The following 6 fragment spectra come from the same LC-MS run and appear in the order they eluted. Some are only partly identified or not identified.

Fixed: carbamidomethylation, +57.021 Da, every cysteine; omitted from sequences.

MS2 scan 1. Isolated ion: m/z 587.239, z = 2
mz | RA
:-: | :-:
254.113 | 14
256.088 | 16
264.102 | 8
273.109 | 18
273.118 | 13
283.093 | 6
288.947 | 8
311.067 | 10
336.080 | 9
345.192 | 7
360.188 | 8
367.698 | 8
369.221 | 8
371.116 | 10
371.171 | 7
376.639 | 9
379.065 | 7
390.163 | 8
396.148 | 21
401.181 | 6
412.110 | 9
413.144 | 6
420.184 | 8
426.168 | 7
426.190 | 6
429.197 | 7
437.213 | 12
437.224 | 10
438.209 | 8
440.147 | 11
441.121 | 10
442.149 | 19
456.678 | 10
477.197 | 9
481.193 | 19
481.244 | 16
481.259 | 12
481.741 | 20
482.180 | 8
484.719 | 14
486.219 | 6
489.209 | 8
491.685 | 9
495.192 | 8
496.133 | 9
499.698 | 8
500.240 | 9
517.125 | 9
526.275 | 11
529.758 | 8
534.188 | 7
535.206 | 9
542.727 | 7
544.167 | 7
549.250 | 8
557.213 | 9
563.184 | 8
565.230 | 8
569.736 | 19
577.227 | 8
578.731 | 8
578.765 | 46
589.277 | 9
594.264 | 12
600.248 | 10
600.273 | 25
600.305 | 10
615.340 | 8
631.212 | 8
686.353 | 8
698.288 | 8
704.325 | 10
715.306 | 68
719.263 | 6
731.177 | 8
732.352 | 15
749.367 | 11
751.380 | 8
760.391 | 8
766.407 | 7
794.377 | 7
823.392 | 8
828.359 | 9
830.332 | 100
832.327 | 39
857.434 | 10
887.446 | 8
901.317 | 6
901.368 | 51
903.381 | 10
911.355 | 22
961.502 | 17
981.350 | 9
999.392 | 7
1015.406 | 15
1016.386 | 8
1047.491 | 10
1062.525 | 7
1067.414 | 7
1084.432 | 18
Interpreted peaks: [(256.088, "b3-NH3"), (273.118, "b3"), (420.184, "y3-NH3"), (426.168, "int. DYF"), (437.213, "y3"), (442.149, "b5-NH3"), (499.698, "y8-NH3²⁺"), (542.727, "y9-H2O²⁺"), (578.731, "p-NH3²⁺"), (600.273, "y4"), (698.288, "y5-NH3"), (715.306, "y5"), (719.263, "b7-H2O"), (830.332, "y6"), (901.368, "y7"), (981.350, "b9-H2O"), (1015.406, "y8"), (1084.432, "y9-H2O")]
Call: ASNADDYFDR
Chance of being right: 99%
Matched intensity: 32%
Measured neutral mass: 1172.463 Da
Order taken from the database: A1-S2, F8-R10

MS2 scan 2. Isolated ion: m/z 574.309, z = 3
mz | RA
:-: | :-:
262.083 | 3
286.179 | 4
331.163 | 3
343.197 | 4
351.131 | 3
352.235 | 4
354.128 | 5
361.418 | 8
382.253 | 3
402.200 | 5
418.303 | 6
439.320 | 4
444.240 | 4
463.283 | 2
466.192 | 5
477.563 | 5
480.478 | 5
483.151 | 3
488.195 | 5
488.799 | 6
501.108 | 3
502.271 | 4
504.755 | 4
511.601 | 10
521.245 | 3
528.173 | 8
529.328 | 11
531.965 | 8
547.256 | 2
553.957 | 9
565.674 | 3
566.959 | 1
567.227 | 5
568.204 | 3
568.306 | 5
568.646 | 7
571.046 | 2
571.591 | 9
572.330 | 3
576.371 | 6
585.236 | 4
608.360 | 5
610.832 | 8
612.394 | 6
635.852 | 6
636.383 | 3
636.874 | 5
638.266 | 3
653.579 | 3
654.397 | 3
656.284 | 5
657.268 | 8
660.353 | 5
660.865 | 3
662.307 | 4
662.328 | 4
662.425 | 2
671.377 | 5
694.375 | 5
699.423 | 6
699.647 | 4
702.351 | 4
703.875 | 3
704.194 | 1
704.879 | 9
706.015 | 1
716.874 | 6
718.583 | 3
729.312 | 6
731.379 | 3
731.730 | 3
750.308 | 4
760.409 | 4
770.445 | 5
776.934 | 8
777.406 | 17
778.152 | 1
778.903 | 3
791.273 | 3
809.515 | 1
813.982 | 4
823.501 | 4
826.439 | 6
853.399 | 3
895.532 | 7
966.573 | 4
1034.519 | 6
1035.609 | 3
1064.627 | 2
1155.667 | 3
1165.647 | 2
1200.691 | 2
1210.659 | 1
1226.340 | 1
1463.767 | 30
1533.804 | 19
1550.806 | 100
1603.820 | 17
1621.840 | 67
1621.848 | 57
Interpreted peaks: [(331.163, "int. SGSV"), (343.197, "int. GSVV"), (351.131, "y3"), (402.200, "b5"), (488.195, "y4"), (504.755, "y9²⁺"), (568.306, "p-H2O³⁺"), (568.646, "p-NH3³⁺"), (608.360, "b13-H2O²⁺"), (610.832, "y11²⁺"), (638.266, "y6-H2O"), (656.284, "y6"), (662.307, "int. PVPAHC"), (703.875, "y13²⁺"), (966.573, "b10"), (1463.767, "y14"), (1533.804, "y15-NH3"), (1550.806, "y15"), (1603.820, "y16-H2O"), (1621.848, "y16")]
Call: VASGSVVLRPVPAHCTA
Chance of being right: 99%
Matched intensity: 41%
Measured neutral mass: 1719.905 Da
Order taken from the database: V7-L8, R9-P10, P12-A13, C15-A17

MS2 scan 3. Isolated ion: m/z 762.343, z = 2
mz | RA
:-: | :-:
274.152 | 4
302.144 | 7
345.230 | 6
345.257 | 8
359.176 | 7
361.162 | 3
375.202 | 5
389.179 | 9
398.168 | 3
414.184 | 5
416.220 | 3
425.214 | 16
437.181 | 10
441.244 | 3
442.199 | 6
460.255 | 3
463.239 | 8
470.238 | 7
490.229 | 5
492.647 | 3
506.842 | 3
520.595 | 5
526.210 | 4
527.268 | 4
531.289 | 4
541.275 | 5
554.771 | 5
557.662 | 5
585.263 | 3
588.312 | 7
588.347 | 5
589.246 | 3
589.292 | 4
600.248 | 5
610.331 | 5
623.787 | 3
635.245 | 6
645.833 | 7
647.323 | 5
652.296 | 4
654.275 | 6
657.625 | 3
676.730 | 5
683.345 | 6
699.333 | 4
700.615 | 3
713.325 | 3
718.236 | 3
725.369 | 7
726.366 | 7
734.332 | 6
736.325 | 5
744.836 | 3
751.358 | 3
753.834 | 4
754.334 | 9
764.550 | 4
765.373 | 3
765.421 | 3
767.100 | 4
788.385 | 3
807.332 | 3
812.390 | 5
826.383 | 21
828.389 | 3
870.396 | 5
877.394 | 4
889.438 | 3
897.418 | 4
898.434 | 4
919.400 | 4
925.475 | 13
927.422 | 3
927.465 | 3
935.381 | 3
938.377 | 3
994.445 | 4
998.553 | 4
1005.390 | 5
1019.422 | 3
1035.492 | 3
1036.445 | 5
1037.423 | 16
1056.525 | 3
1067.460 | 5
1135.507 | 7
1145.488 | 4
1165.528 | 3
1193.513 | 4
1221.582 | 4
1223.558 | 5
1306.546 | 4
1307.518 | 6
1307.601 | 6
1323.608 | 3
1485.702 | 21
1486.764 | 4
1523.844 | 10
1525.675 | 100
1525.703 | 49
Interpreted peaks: [(274.152, "a3"), (302.144, "b3"), (389.179, "b4"), (470.238, "b5-H2O"), (589.292, "b6"), (635.245, "y5"), (699.333, "b8-H2O"), (753.834, "p-NH3²⁺"), (788.385, "b9"), (807.332, "y7"), (889.438, "b10"), (935.381, "y9"), (1019.422, "y10-NH3"), (1036.445, "y10"), (1135.507, "y11"), (1306.546, "b13")]
Call: GPFSVTAGATYTDAK with a potassium ion in place of a proton (+37.956 Da); the site is not settled
Chance of being right: 40%
Measured neutral mass: 1522.671 Da

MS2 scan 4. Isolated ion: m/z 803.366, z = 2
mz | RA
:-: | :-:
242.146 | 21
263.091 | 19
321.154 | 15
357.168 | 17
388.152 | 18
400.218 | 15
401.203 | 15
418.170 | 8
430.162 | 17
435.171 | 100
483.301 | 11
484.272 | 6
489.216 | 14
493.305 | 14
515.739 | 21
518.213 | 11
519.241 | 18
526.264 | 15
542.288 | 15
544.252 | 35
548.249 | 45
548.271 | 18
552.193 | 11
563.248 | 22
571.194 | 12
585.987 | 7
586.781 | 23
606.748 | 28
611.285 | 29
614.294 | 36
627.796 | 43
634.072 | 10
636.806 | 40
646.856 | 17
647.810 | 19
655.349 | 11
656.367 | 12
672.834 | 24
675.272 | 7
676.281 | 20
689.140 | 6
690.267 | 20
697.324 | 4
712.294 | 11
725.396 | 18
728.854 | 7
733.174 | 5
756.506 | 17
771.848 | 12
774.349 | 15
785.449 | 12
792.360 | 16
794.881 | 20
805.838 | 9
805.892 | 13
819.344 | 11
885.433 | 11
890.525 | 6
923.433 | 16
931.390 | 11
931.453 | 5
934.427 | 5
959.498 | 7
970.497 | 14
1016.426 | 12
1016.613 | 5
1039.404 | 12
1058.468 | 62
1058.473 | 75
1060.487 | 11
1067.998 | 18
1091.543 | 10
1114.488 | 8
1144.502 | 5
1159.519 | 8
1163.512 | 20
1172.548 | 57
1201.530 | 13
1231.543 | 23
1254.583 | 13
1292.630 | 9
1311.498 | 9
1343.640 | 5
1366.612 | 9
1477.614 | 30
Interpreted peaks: [(242.146, "b2"), (263.091, "y2"), (401.203, "int. ITAD"), (435.171, "y4"), (548.249, "y5"), (627.796, "b11-H2O²⁺"), (636.806, "b11²⁺"), (675.272, "b6"), (931.453, "y8"), (1058.473, "b9"), (1231.543, "y11-H2O"), (1254.583, "b11-H2O"), (1343.640, "b12")]
Call: IQDCASHFVITADE
Chance of being right: 45%
Measured neutral mass: 1604.717 Da

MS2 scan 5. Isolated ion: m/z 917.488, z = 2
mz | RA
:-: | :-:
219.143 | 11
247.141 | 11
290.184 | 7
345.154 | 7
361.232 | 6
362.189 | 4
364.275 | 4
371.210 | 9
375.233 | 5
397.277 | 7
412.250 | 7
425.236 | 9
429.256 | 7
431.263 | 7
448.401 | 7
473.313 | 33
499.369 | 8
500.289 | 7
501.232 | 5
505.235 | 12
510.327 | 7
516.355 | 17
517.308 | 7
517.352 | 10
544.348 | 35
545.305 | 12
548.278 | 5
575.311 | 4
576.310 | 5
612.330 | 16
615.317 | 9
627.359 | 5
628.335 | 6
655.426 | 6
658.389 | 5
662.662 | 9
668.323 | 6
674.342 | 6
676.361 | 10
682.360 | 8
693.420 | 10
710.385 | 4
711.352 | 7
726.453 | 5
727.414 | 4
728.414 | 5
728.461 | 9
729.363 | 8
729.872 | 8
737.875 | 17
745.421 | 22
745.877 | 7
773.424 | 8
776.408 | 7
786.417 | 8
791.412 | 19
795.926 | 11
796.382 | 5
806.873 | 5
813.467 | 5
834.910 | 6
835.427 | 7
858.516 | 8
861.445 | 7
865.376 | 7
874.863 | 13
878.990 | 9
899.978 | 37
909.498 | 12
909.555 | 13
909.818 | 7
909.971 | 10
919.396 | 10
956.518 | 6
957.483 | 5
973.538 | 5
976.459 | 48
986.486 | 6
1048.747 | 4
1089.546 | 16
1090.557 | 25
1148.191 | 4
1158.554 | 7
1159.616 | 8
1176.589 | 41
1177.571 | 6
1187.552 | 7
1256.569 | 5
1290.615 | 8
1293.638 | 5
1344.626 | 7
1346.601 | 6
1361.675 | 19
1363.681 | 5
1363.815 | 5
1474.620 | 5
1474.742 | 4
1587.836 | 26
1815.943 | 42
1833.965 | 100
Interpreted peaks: [(247.141, "b2"), (397.277, "int. VILA"), (473.313, "b4"), (516.355, "a5"), (544.348, "b5"), (575.311, "y5"), (658.389, "b6"), (676.361, "y6"), (727.414, "b7-H2O"), (729.363, "y14-NH3²⁺"), (737.875, "y14²⁺"), (745.421, "b7"), (835.427, "y16-NH3²⁺"), (858.516, "b8"), (861.445, "y8"), (956.518, "b9-NH3"), (973.538, "b9"), (976.459, "y9"), (1089.546, "y10"), (1158.554, "y11-H2O"), (1176.589, "y11"), (1290.615, "y12"), (1344.626, "y13-NH3"), (1361.675, "y13"), (1474.742, "y14"), (1587.836, "y15"), (1833.965, "p")]
Call: FVILANSLDANTSEAIR
Chance of being right: 99%
Matched intensity: 43%
Measured neutral mass: 1832.961 Da
Order taken from the database: F1-V2, A10-N11, S13-R17

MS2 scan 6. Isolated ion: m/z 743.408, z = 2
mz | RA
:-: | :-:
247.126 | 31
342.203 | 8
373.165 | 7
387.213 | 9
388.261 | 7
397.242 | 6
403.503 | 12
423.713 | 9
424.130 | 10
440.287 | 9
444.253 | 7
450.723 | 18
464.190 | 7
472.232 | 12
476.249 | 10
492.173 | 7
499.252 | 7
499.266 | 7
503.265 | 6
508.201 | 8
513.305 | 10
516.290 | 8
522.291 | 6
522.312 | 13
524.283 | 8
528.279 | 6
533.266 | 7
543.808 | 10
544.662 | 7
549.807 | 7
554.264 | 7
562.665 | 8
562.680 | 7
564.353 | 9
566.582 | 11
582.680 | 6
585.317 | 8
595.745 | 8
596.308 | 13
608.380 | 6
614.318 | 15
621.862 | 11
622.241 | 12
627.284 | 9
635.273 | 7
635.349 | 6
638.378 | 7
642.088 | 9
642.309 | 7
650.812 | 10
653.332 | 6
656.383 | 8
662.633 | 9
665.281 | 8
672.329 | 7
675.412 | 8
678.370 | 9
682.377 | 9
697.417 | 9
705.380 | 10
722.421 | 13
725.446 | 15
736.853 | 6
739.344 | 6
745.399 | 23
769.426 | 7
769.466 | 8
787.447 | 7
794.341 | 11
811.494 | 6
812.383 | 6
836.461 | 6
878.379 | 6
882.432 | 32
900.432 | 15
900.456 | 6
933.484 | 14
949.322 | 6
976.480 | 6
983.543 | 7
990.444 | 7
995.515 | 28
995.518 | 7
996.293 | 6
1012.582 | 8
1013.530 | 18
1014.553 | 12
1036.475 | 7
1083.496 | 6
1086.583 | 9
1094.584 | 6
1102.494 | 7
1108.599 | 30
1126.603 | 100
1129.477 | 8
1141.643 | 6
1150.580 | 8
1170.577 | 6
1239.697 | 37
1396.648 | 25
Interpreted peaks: [(247.126, "y2"), (342.203, "y3-H2O"), (373.165, "b4"), (472.232, "b5"), (596.308, "b7-H2O"), (614.318, "b7"), (653.332, "b8-H2O"), (882.432, "b10-H2O"), (900.432, "b10"), (995.515, "b11-H2O"), (1013.530, "b11"), (1108.599, "b12-H2O"), (1126.603, "b12"), (1239.697, "b13")]
Call: VGDTVAAGQTLLIVE
Chance of being right: 99%
Matched intensity: 32%
Measured neutral mass: 1484.801 Da
Order taken from the database: V1-T4, G8-T10, V14-E15

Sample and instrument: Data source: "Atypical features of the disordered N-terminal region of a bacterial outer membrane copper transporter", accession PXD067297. Sampled organism(s): Caulobacter vibrioides NA1000. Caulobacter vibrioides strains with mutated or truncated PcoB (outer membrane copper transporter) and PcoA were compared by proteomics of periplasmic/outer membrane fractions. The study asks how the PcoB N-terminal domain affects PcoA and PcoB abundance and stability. Conditions of this sample: strain: NA1000; medium: PYE. Proteins were cut into peptides with trypsin. Instrument of acquisition: timsTOF Pro.